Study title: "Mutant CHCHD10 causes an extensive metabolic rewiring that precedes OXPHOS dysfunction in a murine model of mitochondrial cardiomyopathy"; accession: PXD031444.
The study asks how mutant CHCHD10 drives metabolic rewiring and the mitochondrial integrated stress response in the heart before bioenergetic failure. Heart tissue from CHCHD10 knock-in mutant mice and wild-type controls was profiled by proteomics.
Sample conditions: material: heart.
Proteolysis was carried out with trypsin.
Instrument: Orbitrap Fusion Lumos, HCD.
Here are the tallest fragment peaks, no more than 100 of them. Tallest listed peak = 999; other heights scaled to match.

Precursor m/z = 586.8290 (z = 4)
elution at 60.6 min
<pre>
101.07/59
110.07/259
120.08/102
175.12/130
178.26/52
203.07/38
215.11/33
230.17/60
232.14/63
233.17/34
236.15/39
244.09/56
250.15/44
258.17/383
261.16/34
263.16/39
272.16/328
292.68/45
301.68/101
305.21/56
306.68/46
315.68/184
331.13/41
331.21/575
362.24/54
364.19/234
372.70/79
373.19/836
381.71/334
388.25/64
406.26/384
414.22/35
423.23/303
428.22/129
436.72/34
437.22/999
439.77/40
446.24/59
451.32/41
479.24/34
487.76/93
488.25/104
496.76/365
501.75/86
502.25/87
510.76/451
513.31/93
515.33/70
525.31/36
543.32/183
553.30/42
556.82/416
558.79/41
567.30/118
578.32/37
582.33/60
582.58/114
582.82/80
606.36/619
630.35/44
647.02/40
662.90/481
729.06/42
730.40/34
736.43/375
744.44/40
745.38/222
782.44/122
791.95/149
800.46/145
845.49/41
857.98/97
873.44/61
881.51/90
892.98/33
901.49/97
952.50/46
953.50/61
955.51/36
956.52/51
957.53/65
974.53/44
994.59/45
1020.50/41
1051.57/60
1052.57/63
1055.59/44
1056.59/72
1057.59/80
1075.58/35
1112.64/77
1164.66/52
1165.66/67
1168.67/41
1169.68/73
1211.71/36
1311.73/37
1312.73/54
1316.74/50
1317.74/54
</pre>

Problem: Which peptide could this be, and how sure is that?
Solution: (tmtpro)-THSDQFLVSFK(tmtpro)DVGR [99%]

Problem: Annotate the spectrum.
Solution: immonium Q = 101.07 | immonium H = 110.07 | immonium F = 120.08 | y1 = 175.12 | int SD = 203.07 | y2-17 = 215.11 | y2 = 232.14 | int FL-28 = 233.17 | int DQ = 244.09 | int FL = 261.16 | b2-18^2+ = 263.16 | b2^2+ = 272.16 | cleaved tag = 305.21 | b3-18^2+ = 306.68 | b3^2+ = 315.68 | int SDQ = 331.13 | y3 = 331.21 | b4-18^2+ = 364.19 | b4^2+ = 373.19 | b1 = 406.26 | b5^2+ = 437.22 | y5^2+ = 439.77 | y4 = 446.24 | b6-18^2+ = 501.75 | b6-17^2+ = 502.25 | b6^2+ = 510.76 | y6^2+ = 513.31 | a2 = 515.33 | b2-18 = 525.31 | b2 = 543.32 | y7^2+ = 556.82 | b7-17^2+ = 558.79 | b7^2+ = 567.30 | parent-18^4+ = 582.33 | parent-17^4+ = 582.58 | parent-17^4+ isotope = 582.82 | y8^2+ = 606.36 | b3 = 630.35 | y14^3+ = 647.02 | y9^2+ = 662.90 | y10^2+ = 736.43 | b4 = 745.38 | int SFK(tmtpro)D = 782.44 | y11-17^2+ = 791.95 | y11^2+ = 800.46 | y12^2+ = 857.98 | b5 = 873.44 | y13-17^2+ = 892.98 | y13^2+ = 901.49 | b6 = 1020.50 | y7 = 1112.64 | y8 = 1211.71

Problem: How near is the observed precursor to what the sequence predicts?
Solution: Taking 586.8281 as the calculated m/z, the error equals +1.6 ppm.